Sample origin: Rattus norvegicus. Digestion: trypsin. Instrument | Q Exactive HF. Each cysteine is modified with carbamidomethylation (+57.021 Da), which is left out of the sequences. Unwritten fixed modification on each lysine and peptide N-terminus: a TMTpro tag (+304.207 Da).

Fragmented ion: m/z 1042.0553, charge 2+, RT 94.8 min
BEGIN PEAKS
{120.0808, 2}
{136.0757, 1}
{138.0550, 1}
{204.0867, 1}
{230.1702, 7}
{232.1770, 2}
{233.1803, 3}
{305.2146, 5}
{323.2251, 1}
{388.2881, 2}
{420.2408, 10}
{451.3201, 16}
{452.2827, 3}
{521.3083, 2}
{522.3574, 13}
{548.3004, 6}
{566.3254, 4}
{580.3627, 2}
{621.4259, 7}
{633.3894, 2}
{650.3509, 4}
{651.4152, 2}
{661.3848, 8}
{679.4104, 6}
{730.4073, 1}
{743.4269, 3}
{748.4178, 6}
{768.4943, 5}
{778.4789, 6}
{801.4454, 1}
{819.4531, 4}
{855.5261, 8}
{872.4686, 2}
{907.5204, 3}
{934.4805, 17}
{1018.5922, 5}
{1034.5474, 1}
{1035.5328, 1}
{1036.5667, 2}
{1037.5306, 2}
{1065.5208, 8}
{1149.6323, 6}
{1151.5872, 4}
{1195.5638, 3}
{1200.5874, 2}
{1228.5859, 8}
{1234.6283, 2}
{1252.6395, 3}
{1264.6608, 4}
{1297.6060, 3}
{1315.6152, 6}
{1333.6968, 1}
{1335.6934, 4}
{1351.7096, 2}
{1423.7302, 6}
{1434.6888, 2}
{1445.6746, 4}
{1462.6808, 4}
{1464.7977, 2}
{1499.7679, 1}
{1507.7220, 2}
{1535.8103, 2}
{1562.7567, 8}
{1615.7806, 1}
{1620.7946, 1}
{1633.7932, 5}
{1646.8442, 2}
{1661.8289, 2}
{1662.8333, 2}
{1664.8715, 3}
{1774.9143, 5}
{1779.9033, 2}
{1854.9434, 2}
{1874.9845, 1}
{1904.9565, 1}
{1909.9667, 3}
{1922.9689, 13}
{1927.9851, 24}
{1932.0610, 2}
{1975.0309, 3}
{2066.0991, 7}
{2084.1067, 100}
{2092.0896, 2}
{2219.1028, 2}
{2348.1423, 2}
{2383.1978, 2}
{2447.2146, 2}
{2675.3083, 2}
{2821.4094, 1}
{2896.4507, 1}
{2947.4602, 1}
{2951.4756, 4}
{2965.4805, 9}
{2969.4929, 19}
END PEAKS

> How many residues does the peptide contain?
It has 13 residues.

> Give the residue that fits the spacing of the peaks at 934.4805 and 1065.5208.
They sit 131.0403 apart, and that matches methionine (M) (residue mass 131.0405).

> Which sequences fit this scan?
#1 DQLSADMYSFVAK	0.99

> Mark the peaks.
Imm-F (120.0808) | Imm-Y (136.0757) | intact tag (305.2146) | b1 (420.2408) | y1 (451.3201) | y2 (522.3574) | b2 (548.3004) | y3 (621.4259) | a3 (633.3894) | b3 (661.3848) | b4-H2O (730.4073) | b4 (748.4178) | y4 (768.4943) | b5-H2O (801.4454) | b5 (819.4531) | y5 (855.5261) | b6 (934.4805) | y6 (1018.5922) | a7 (1037.5306) | b7 (1065.5208) | y7 (1149.6323) | a8 (1200.5874) | b8 (1228.5859) | y8 (1264.6608) | b9-H2O (1297.6060) | b9 (1315.6152) | y9 (1335.6934) | a10 (1434.6888) | b10 (1462.6808) | y11 (1535.8103) | y12-NH3 (1646.8442)

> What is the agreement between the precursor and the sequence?
Taking 1042.0549 as the calculated m/z, the error equals +0.4 ppm.